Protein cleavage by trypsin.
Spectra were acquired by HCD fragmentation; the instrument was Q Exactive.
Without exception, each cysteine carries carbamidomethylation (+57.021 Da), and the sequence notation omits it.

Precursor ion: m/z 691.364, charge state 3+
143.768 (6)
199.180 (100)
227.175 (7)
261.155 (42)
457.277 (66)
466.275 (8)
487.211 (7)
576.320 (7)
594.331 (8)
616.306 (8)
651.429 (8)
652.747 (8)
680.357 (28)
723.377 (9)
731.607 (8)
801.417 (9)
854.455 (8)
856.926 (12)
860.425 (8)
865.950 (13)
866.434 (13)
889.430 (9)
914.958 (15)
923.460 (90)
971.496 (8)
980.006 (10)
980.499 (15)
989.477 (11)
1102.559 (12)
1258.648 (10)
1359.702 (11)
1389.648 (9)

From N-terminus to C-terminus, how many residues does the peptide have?
The peptide is 17 residues long.

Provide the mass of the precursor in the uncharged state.
M = (m/z − 1.00728) × 3 = 2071.070 Da.

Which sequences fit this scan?
IIDEK[GG]TGVIEHEHPVNK
Reliability: 99%
Alternative assignments: none found

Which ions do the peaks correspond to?
a2 at 199.180, b2 at 227.175, y2 at 261.155, y4 at 457.277, int. DEK[GG] at 487.211, y5 at 594.331, y12^2 at 680.357, y6 at 723.377, y13^2 at 801.417, b14^2 at 856.926, y7 at 860.425, y14^2 at 865.950, y15-17^2 at 914.958, y15^2 at 923.460, y16-17^2 at 971.496, y16^2 at 980.006, y16^2 M+1 at 980.499, y8 at 989.477, y9 at 1102.559, y11 at 1258.648, y12 at 1359.702

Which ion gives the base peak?
m/z 199.180 = a2; the first 2 residues (II), charge 1+, minus CO.

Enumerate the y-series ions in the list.
y2, y4, y5, y6, y7, y8, y9, y11, y12, y13, y14, y15 and y16.